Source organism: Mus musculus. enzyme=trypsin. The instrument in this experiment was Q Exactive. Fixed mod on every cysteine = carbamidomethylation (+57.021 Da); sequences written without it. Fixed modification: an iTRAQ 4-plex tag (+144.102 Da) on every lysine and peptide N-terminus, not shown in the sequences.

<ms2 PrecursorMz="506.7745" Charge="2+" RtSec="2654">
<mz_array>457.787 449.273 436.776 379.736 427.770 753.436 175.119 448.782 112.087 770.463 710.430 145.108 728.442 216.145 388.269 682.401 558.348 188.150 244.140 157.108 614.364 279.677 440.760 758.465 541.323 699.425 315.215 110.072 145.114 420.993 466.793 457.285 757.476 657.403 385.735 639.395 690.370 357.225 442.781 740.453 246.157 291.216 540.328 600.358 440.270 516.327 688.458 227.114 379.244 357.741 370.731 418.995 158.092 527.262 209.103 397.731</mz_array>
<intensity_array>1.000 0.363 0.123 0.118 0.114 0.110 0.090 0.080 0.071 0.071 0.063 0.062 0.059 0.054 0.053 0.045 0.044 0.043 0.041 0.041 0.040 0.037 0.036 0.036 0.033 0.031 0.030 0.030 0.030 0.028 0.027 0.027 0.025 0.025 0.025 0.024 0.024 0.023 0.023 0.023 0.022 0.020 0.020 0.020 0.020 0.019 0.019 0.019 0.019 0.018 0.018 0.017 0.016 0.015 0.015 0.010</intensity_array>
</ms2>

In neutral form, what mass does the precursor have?
By the relation M = (m/z − 1.00728) × 2, M is 1011.534 Da.

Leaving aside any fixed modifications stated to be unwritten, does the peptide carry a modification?
Yes; phosphorylation on S6.

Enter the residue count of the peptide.
Residues: 7.

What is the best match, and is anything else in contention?
AVSRLS(+79.97)R
Certainty: 99%

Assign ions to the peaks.
  457.787 p-H3PO4²⁺
  175.119 y1
  112.087 immonium R-NH3
  145.108 intact tag
  216.145 b1
  558.348 b4
  188.150 a1
  244.140 y2-H3PO4
  157.108 y1-H2O
  279.677 b4²⁺
  541.323 b4-NH3
  699.425 y6-H3PO4
  315.215 b2
  357.225 y3-H3PO4
  740.453 b6-H3PO4
  600.358 y5-H3PO4
  370.731 b6-H3PO4²⁺
  158.092 y1-NH3